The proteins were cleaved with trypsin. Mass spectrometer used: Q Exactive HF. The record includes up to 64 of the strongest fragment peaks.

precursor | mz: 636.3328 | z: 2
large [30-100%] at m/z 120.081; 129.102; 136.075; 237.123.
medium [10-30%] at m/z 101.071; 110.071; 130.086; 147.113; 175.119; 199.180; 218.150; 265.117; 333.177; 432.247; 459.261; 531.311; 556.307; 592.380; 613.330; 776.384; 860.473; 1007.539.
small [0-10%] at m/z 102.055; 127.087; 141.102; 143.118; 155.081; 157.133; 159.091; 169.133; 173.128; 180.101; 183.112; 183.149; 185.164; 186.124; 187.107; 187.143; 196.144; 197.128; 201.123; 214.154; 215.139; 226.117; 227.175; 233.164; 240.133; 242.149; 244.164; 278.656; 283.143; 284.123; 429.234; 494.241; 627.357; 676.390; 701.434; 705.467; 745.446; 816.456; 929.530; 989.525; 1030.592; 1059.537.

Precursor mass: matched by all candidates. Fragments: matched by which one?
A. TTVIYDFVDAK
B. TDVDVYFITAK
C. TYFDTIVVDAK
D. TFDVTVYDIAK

C, TYFDTIVVDAK. Matched b and y ion counts: 4 for A, 2 for B, 9 for C and 2 for D.

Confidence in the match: 0.99
What each peak is: immonium F (120.08) | y1-H2O (129.10) | y1-NH3 (130.09) | immonium Y (136.08) | y1 (147.11) | internal-TI-CO (187.14) | internal-TI-H2O (197.13) | y2-NH3 (201.12) | internal-TI (215.14) | y2 (218.15) | a2 (237.12) | b2 (265.12) | y3 (333.18) | internal-DTIV (429.23) | y4 (432.25) | y5 (531.31) | y7 (745.45) | y8 (860.47) | y9-H2O (989.53) | y9 (1007.54)